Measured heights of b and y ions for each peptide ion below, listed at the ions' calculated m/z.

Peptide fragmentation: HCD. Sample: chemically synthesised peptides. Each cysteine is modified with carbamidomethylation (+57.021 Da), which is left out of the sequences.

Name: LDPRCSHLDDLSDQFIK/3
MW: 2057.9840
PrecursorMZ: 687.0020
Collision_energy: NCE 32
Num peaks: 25
147.1128 100 y1
229.1183 29 b2
260.1969 41 y2
268.1656 7 y4++
407.2653 12 y3
433.7005 99 b7++
490.2426 13 b8++
535.3239 26 y4
547.7560 38 b9++
605.2695 40 b10++
650.3508 16 y5
661.8115 9 b11++
665.8355 8 y11++
705.3275 10 b12++
737.3828 47 y6
762.8410 41 b13++
826.8703 26 b14++
850.4669 29 y7
866.3937 22 b7
867.4174 9 y14++
900.4045 15 b15++
915.9438 22 y15++
965.4938 33 y8
1080.5208 54 y9
1193.6049 19 y10

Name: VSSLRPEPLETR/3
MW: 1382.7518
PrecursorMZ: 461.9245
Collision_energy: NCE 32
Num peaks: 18
175.1190 3 y1
187.1077 5 b2
276.1666 17 y2
308.1767 1 y5++
385.2138 1 b7++
405.2092 2 y3
421.2243 1 y7++
499.2749 2 y8++
518.2933 1 y4
543.3250 1 b5
555.8170 4 y9++
599.3329 47 y10++
605.3273 1 b11++
615.3461 8 y5
642.8489 100 y11++
744.3887 1 y6
769.4203 1 b7
841.4414 10 y7

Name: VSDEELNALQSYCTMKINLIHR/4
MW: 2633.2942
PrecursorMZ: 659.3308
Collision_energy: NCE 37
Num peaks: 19
175.1190 100 y1
187.1077 29 b2
312.1779 25 y2
342.2077 36 y8+++
425.2619 36 y3
447.2876 28 y7++
560.2198 27 b5
643.3470 77 y10++
652.3889 78 y5
724.8787 38 y11++
765.4730 85 y6
768.3947 82 y12++
832.4240 43 y13++
858.3840 27 b8
888.9660 25 y14++
893.5679 79 y7
1024.6084 48 y8
1125.6561 50 y9
1285.6868 41 y10

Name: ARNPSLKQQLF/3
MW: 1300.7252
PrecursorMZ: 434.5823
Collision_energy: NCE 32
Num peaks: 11
166.0863 100 y1
228.1455 10 b2
279.1703 6 y2
342.1884 55 b3
448.2591 36 b8++
512.2883 36 b9++
526.2732 29 b5
639.3573 91 b6
663.3824 7 y5
767.4523 40 b7
895.5108 8 b8

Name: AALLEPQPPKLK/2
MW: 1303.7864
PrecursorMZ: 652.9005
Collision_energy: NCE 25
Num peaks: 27
143.0815 3 b2
147.1128 3 y1
256.1656 35 b3
260.1969 3 y2
369.2496 17 b4
388.2918 1 y3
404.2580 11 y7++
468.7793 2 y8++
485.3446 2 y4
498.2922 23 b5
523.3057 1 b10++
525.3213 7 y9++
579.8477 1 b11++
581.8633 18 y10++
582.3973 26 y5
595.3450 1 b6
617.3819 4 y11++
710.4559 2 y6
723.4036 5 b7
807.5087 100 y7
820.4564 1 b8
917.5091 1 b9
936.5513 27 y8
1045.6040 1 b10
1049.6354 14 y9
1158.6881 3 b11
1162.7194 2 y10

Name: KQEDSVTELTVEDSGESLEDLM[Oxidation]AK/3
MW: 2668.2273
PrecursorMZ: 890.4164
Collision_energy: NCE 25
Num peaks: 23
147.1128 12 y1
218.1499 35 y2
365.1853 31 y3
478.2694 13 y4
515.7562 15 b9++
566.2800 32 b10++
593.2963 36 y5
680.3356 12 b12++
687.3308 32 b6
720.3140 13 y13++
722.3389 73 y6
781.3651 19 b14++
788.3785 20 b7
835.4230 60 y7
917.4211 47 b8
922.4550 100 y8
1030.5051 76 b9
1108.5190 81 y10
1131.5529 44 b10
1195.5511 38 y11
1230.6212 20 b11
1310.5780 34 y12
1439.6206 61 y13

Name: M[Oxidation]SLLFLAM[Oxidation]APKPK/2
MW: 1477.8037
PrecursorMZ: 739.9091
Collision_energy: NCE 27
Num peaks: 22
147.1128 6 y1
235.0747 57 b2
244.1656 28 y2
348.1588 86 b3
372.2605 3 y3
461.2428 34 b4
469.3133 24 y4
540.3504 14 y5
566.3334 7 y10++
608.3112 13 b5
622.8754 13 y11++
687.3858 20 y6
721.3953 13 b6
758.4229 57 y7
792.4324 6 b7
871.5070 69 y8
939.4678 5 b8
1010.5049 7 b9
1018.5754 100 y9
1131.6594 65 y10
1244.7435 9 y11
1331.7755 5 y12

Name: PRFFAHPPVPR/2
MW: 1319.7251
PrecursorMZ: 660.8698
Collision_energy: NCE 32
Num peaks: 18
175.1190 54 y1
254.1611 68 b2
272.1717 36 y2
378.7007 20 b6++
427.2270 14 b7++
468.2929 14 y4
525.2876 49 b9++
534.2929 8 y9++
565.3456 100 y5
612.3434 23 y10++
619.3351 16 b5
702.4045 31 y6
756.3940 75 b6
773.4417 25 y7
920.5101 22 y8
1049.5680 23 b9
1067.5785 74 y9
1146.6207 15 b10

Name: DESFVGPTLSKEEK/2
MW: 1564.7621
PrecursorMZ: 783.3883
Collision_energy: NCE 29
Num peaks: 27
147.1128 5 y1
245.0768 23 b2
276.1554 6 y2
332.1089 31 b3
405.1980 2 y3
466.2584 3 y8++
479.1772 15 b4
494.7691 10 y9++
533.2930 5 y4
544.3033 10 y10++
578.2457 6 b5
617.8375 9 y11++
620.3250 11 y5
635.2672 2 b6
661.3535 15 y12++
725.8748 5 y13++
733.4091 4 y6
833.3676 1 b8
834.4567 3 y7
931.5095 32 y8
946.4517 1 b9
988.5309 100 y9
1087.5994 31 y10
1234.6677 5 y11
1290.6212 3 b12
1321.6998 4 y12
1419.6638 2 b13

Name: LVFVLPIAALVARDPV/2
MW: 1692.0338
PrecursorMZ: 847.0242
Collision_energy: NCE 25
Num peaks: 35
118.0863 1 y1
213.1598 21 b2
215.1390 18 y2
330.1660 8 y3
360.2282 64 b3
459.2966 82 b4
486.2671 10 y4
512.8111 1 y10++
557.3042 11 y5
561.3375 17 y11++
572.3807 34 b5
617.8795 8 y12++
656.3726 8 y6
667.4138 1 y13++
669.4334 2 b6
739.9583 1 b14++
740.9479 2 y14++
769.4567 6 y7
782.5175 1 b7
788.4847 1 b15++
790.4822 1 y15++
840.4938 9 y8
853.5546 2 b8
911.5309 6 y9
924.5917 2 b9
1024.6150 3 y10
1037.6758 1 b10
1121.6677 100 y11
1136.7441 1 b11
1207.7812 1 b12
1234.7518 15 y12
1333.8202 4 y13
1363.8824 3 b13
1478.9093 4 b14
1480.8887 3 y14

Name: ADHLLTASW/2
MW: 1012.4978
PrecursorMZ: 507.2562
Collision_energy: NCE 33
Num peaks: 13
187.0713 1 b2
205.0972 100 y1
292.1292 69 y2
324.1302 62 b3
326.1767 1 b6++
363.1663 1 y3
405.2112 4 b8++
437.2143 65 b4
464.2140 1 y4
550.2984 37 b5
651.3461 22 b6
722.3832 17 b7
809.4152 15 b8